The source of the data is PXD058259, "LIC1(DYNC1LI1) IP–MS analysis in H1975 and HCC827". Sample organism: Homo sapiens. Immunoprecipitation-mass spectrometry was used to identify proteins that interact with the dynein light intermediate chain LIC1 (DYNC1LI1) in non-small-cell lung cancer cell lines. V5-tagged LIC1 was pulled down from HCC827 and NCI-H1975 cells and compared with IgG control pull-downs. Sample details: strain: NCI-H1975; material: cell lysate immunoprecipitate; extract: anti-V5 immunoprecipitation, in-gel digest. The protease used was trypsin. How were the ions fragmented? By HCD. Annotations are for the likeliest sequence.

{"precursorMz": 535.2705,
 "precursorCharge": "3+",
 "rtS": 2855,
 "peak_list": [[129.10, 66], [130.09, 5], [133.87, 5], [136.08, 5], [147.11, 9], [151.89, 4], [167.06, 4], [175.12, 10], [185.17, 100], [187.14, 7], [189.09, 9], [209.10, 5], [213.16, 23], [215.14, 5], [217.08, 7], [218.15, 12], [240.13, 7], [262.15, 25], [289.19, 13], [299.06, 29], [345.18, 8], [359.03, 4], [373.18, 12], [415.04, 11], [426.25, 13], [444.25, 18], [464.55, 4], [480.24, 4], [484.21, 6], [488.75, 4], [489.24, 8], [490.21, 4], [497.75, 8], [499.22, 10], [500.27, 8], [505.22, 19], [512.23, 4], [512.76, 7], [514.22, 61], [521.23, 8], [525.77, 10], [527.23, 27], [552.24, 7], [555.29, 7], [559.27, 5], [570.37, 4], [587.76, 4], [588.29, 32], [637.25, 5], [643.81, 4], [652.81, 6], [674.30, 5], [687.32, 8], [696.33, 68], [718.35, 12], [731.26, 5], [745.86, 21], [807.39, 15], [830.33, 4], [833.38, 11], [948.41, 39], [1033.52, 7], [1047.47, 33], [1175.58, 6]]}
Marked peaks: {"y1-H2O+": 129.10, "y1-NH3+": 130.09, "Y immonium": 136.08, "y1+": 147.11, "a2+": 185.17, "int SE-CO": 189.09, "int HA": 209.10, "b2+": 213.16, "int SE": 217.08, "y2+": 218.15, "y3+": 289.19, "int SEK": 345.18, "y4+": 426.25, "int VSEK": 444.25, "y12+++": 464.55, "y5+": 555.29, "y10++": 588.29, "y11-H2O++": 643.81, "y11++": 652.81, "y12-H2O++": 687.32, "y12++": 696.33, "y6+": 718.35, "y13++": 745.86, "y7+": 833.38, "y8+": 948.41, "y9+": 1047.47, "y10+": 1175.58}
Proposed peptide: LVSEKVDDYEHAAK
Estimated confidence: 0.99
Modifications: none
Molecular formula: C70H110N18O25
Monoisotopic mass: 1602.7890 Da
Bond coverage: 13 of 13
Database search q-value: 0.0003
Residues whose order the peaks leave open: none